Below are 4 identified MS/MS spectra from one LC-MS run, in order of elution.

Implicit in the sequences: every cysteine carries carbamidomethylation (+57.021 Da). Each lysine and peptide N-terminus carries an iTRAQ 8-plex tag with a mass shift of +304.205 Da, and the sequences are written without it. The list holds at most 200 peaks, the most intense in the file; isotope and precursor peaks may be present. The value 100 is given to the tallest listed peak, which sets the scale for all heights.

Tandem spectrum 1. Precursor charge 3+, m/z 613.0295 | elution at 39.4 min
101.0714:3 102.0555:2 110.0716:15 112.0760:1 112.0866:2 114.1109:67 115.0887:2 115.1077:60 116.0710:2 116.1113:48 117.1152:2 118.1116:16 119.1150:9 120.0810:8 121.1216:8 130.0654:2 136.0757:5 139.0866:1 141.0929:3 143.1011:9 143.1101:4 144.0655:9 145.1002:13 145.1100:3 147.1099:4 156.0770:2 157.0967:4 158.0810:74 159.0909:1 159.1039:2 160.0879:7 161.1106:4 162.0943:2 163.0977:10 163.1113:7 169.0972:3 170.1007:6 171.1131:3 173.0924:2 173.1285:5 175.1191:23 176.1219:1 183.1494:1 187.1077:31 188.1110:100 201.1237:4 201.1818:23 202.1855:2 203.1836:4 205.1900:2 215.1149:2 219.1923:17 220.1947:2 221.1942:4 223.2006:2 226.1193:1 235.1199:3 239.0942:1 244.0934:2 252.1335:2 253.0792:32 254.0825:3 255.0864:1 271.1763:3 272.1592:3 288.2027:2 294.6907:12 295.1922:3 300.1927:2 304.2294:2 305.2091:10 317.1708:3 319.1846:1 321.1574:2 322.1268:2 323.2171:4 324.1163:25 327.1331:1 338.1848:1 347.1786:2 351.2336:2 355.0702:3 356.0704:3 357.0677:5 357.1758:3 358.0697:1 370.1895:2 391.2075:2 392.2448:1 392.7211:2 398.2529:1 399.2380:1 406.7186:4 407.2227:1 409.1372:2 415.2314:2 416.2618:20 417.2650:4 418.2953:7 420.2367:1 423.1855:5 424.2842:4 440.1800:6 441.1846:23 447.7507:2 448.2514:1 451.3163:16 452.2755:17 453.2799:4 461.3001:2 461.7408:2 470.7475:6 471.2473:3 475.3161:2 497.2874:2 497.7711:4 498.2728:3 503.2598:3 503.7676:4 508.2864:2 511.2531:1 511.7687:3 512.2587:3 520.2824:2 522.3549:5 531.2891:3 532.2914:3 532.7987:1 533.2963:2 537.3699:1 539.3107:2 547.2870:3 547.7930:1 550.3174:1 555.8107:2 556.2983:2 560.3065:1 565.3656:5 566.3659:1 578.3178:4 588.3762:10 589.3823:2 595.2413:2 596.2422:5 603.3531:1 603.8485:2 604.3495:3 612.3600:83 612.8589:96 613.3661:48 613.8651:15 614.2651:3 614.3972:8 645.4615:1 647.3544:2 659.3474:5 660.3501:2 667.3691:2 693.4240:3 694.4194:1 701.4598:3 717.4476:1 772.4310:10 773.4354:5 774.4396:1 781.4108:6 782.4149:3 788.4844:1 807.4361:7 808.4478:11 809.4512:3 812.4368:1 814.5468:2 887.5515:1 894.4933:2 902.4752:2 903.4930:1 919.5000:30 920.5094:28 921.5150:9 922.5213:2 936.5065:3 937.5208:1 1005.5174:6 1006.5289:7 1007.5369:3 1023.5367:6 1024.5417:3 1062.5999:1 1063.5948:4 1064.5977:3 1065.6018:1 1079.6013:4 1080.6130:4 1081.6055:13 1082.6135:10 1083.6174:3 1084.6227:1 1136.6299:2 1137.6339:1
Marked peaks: y1 at 451.3163, y2 at 588.3762, y2²⁺ at 294.6907, y3 at 701.4598, y3²⁺ at 351.2336, y4 at 814.5468, b1 at 452.2755, b2 at 539.3107, b3 at 667.3691, b4 at 781.4108, b5 at 894.4933, b6 at 1023.5367, b7 at 1136.6299, b6-H2O at 1005.5174, a1 at 424.2842, immonium Q at 101.0714, immonium E at 102.0555, immonium H at 110.0716, whole tag at 305.2091, reporter ion at 114.1109, reporter ion at 115.1077, reporter ion at 116.1113, reporter ion at 117.1152, reporter ion at 118.1116, reporter ion at 119.1150, reporter ion at 121.1216, y2²⁺ iso1 at 295.1922, b1 iso1 at 453.2799, y2 iso1 at 589.3823, b4 iso1 at 782.4149, b6-H2O iso1 at 1006.5289, b6-H2O iso2 at 1007.5369, b6 iso1 at 1024.5417, b7 iso1 at 1137.6339
Interpretation: FSQNLEIIHK
Chance of being right: 0.90
Modified residues: only the fixed ones
Calculated monoisotopic mass: 1836.0719 Da
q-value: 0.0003
Neutral mass: 1836.067 Da

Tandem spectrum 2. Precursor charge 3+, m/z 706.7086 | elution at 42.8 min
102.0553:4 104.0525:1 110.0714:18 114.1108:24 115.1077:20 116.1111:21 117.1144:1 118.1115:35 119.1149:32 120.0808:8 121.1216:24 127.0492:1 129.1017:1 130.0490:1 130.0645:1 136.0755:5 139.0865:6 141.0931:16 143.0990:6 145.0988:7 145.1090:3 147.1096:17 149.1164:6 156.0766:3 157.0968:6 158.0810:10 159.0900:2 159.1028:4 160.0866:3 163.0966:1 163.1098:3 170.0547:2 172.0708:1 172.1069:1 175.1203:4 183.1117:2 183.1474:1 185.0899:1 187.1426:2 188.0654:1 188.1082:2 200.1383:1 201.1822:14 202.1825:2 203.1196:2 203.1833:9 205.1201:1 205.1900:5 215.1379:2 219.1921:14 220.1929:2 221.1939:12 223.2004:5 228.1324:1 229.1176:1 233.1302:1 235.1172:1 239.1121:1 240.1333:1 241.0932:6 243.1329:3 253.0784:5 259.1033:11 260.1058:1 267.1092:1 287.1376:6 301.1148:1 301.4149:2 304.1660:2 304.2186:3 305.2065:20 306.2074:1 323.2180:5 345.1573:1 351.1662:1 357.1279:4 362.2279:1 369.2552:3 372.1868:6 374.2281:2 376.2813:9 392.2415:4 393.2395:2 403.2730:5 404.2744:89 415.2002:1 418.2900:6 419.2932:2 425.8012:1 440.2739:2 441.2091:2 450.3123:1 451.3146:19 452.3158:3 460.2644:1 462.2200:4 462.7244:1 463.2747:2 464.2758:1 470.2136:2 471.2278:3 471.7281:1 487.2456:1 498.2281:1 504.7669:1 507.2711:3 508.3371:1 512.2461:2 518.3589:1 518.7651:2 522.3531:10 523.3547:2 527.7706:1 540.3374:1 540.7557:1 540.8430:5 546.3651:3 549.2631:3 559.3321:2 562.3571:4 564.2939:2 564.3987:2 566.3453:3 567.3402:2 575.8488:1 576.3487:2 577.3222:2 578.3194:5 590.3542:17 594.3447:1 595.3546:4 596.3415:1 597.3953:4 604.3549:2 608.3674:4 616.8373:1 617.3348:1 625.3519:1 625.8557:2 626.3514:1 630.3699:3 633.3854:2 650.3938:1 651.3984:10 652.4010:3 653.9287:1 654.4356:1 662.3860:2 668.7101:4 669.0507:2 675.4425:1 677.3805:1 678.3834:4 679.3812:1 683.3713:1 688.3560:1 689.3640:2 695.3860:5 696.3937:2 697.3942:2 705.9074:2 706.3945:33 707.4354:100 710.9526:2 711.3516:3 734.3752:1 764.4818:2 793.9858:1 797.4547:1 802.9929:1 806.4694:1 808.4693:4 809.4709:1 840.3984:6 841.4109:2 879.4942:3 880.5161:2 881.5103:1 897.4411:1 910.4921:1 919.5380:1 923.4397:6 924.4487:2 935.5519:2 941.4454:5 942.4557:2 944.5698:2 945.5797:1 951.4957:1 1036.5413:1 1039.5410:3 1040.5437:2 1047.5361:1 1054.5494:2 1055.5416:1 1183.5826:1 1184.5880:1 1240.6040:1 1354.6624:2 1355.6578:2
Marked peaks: y1 at 451.3146, y2 at 522.3531, y3 at 651.3984, y4 at 764.4818, y6 at 935.5519, b1 at 392.2415, b2 at 507.2711, b3 at 564.2939, b4 at 711.3516, b5 at 840.3984, b6 at 941.4454, b7 at 1054.5494, b8 at 1183.5826, b9 at 1240.6040, b10 at 1354.6624, y3-H2O at 633.3854, y4-NH3²⁺ at 374.2281, y10-H2O²⁺ at 695.3860, b6-H2O at 923.4397, b7-H2O at 1036.5413, immonium E at 102.0553, reporter ion at 114.1108, reporter ion at 115.1077, reporter ion at 116.1111, reporter ion at 117.1144, reporter ion at 118.1115, reporter ion at 119.1149, reporter ion at 121.1216, y1 iso1 at 452.3158, y2 iso1 at 523.3547, y3 iso1 at 652.4010, b6-H2O iso1 at 924.4487, b6 iso1 at 942.4557, b8 iso1 at 1184.5880, b10 iso1 at 1355.6578
Interpretation: SDGFETLEGNIEAK
Chance of being right: 0.90
Modified residues: only the fixed ones
Calculated monoisotopic mass: 2117.1102 Da
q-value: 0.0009
Neutral mass: 2117.104 Da

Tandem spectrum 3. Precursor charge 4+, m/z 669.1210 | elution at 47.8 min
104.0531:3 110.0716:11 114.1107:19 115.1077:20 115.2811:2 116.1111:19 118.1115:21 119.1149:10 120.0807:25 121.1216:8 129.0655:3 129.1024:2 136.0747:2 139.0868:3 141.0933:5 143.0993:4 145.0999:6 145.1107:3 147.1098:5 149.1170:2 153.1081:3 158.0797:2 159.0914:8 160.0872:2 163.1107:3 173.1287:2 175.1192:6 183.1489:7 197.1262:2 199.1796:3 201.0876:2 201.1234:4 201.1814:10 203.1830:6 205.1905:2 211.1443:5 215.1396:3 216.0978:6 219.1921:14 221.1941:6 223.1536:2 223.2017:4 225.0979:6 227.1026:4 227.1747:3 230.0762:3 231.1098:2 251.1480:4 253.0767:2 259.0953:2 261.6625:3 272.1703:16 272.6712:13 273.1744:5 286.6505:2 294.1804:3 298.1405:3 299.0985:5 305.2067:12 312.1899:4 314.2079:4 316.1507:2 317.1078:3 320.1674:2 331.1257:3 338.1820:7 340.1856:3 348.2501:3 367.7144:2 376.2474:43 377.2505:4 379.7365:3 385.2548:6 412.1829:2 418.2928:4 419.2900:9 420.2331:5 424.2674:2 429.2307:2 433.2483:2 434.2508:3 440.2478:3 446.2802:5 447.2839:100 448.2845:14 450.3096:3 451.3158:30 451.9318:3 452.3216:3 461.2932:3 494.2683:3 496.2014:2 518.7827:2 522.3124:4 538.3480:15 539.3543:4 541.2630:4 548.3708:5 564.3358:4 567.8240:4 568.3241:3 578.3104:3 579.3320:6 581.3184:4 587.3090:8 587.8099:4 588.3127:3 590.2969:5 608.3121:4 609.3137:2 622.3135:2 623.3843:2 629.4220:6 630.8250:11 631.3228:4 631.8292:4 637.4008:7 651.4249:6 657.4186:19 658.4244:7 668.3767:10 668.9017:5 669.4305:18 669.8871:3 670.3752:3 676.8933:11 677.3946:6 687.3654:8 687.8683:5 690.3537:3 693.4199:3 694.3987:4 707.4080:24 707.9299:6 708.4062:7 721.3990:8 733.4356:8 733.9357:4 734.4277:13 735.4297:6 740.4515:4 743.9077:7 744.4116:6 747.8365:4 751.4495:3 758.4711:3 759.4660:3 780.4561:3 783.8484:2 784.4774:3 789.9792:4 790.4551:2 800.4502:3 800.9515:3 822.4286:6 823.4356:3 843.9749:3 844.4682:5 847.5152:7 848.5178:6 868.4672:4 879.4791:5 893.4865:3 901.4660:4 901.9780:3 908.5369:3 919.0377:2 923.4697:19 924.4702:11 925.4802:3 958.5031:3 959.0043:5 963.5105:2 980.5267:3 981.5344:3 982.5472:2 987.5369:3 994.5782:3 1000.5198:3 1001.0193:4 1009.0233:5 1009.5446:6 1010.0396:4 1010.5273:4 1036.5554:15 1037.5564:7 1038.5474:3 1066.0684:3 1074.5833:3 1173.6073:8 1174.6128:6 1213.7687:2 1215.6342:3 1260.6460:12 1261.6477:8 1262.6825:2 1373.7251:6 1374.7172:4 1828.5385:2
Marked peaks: y1 at 175.1192, y2 at 272.1703, y3 at 385.2548, y4 at 522.3124, y4²⁺ at 261.6625, y5 at 579.3320, y6 at 707.4080, y7 at 822.4286, y8 at 923.4697, y9 at 1036.5554, y9²⁺ at 518.7827, y10 at 1173.6073, y10²⁺ at 587.3090, y11 at 1260.6460, y11²⁺ at 630.8250, y12 at 1373.7251, y12²⁺ at 687.3654, y13²⁺ at 743.9077, y14²⁺ at 800.4502, y15²⁺ at 843.9749, y16²⁺ at 901.4660, y17²⁺ at 958.5031, y18²⁺ at 1009.0233, b1 at 376.2474, b2 at 447.2839, b4 at 657.4186, b5 at 758.4711, b7 at 987.5369, b8 at 1074.5833, y6-NH3 at 690.3537, y10-H2O²⁺ at 578.3104, y11-NH3²⁺ at 622.3135, y18-NH3²⁺ at 1000.5198, b5-H2O at 740.4515, a1 at 348.2501, a2 at 419.2900, int SL-CO at 173.1287, int PL-CO at 183.1489, int LT-H2O at 197.1262, int LL-CO at 199.1796, int SL at 201.1234, int PL at 211.1443, int LT at 215.1396, int TN at 216.0978, int HL-CO at 223.1536, int SH at 225.0979, int LL at 227.1747, int ND at 230.0762, int HL at 251.1480, int PLT-H2O at 294.1804, int DSL-H2O at 298.1405, int NDS-H2O at 299.0985, int PLT at 312.1899, int SLL at 314.2079, int DSL at 316.1507, int NDS at 317.1078, int TND at 331.1257, int LSH at 338.1820, int DSLL at 429.2307, int PLTND at 541.2630, immonium H at 110.0716, reporter ion at 114.1107, reporter ion at 115.1077, reporter ion at 116.1111, reporter ion at 118.1115, reporter ion at 119.1149, reporter ion at 121.1216, y2 iso1 at 273.1744, b1 iso1 at 377.2505, b2 iso1 at 448.2845, y10²⁺ iso1 at 587.8099, y10²⁺ iso2 at 588.3127, y11²⁺ iso1 at 631.3228, y11²⁺ iso2 at 631.8292, b4 iso1 at 658.4244, y12²⁺ iso1 at 687.8683, y6 iso1 at 708.4062, y13²⁺ iso1 at 744.4116, y14²⁺ iso1 at 800.9515, y7 iso1 at 823.4356, y8 iso1 at 924.4702, y8 iso2 at 925.4802, y17²⁺ iso1 at 959.0043, y18-NH3²⁺ iso1 at 1001.0193, y9 iso1 at 1037.5564, y10 iso1 at 1174.6128, y11 iso1 at 1261.6477, y12 iso1 at 1374.7172
Interpretation: AAPLTNDSLLLSHLTDQGHLPR
Chance of being right: 0.99
Modified residues: only the fixed ones
Calculated monoisotopic mass: 2672.4553 Da
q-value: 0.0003
Neutral mass: 2672.455 Da

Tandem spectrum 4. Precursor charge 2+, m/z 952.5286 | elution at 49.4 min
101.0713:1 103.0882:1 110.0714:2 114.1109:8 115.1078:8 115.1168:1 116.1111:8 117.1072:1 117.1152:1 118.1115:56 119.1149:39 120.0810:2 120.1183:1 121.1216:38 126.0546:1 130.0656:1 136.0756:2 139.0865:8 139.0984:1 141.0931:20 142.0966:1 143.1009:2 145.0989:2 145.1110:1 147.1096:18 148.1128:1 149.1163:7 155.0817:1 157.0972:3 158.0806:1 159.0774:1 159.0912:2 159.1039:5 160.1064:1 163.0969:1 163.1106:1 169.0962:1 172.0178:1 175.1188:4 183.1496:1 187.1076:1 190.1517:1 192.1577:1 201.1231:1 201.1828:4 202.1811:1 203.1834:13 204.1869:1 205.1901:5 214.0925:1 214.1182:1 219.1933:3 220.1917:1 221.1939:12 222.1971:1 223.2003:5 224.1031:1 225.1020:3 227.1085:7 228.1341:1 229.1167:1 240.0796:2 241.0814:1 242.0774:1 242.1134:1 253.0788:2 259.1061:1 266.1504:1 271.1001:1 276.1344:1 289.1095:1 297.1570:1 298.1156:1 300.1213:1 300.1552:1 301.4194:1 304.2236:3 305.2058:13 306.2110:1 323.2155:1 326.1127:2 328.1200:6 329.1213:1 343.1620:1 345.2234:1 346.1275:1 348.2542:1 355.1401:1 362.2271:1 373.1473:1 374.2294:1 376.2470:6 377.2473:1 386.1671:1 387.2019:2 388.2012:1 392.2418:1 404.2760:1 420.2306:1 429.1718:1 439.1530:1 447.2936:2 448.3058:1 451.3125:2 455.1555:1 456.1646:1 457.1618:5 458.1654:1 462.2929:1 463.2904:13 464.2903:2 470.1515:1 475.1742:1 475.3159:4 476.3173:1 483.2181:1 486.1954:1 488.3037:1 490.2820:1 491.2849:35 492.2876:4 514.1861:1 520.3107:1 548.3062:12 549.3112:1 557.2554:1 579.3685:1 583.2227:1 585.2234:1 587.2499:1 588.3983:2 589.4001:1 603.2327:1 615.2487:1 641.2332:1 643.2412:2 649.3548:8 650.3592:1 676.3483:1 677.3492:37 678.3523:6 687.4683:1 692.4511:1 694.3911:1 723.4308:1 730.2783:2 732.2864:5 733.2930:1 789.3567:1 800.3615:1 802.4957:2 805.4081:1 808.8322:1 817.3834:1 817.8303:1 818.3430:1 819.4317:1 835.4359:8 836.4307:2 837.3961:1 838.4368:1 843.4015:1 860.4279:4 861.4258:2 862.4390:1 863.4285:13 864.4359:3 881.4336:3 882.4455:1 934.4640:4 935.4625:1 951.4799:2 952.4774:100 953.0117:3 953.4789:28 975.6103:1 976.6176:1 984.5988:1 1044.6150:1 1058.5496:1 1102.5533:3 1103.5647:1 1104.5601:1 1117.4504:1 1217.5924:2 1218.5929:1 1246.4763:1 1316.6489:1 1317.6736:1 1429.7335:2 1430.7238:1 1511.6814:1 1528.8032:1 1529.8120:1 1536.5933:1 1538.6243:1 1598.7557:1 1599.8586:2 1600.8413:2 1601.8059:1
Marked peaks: y1 at 175.1188, y3 at 345.2234, y8 at 860.4279, y10 at 1102.5533, y12 at 1316.6489, y13 at 1429.7335, y14 at 1528.8032, b1 at 376.2470, b2 at 475.3159, b3 at 588.3983, b4 at 687.4683, b5 at 802.4957, b7 at 1044.6150, y8-NH3 at 843.4015, a1 at 348.2542, reporter ion at 114.1109, reporter ion at 115.1078, reporter ion at 115.1168, reporter ion at 116.1111, reporter ion at 117.1072, reporter ion at 117.1152, reporter ion at 118.1115, reporter ion at 119.1149, reporter ion at 120.1183, reporter ion at 121.1216, b1 iso1 at 377.2473, b2 iso1 at 476.3173, b3 iso1 at 589.4001, y8 iso1 at 861.4258, y10 iso1 at 1103.5647, y10 iso2 at 1104.5601, y14 iso1 at 1529.8120
Interpretation: AVLVDLEPGTMEAVR
Chance of being right: 0.90
Modified residues: only the fixed ones
Calculated monoisotopic mass: 1903.0392 Da
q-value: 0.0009
Neutral mass: 1903.043 Da

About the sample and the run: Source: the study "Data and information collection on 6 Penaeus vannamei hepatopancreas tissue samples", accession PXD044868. The sample under study is from Penaeus vannamei. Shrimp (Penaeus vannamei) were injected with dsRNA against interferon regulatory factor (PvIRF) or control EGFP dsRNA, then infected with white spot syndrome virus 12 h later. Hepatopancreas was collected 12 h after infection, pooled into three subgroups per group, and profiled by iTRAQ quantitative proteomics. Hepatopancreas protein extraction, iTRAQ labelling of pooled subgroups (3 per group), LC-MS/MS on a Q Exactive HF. Recorded for this sample: material: hepatopancreas; treatment: white spot syndrome virus infection; time: 12 h post infection. Digestion: trypsin. Mass spectrometer: Q Exactive HF.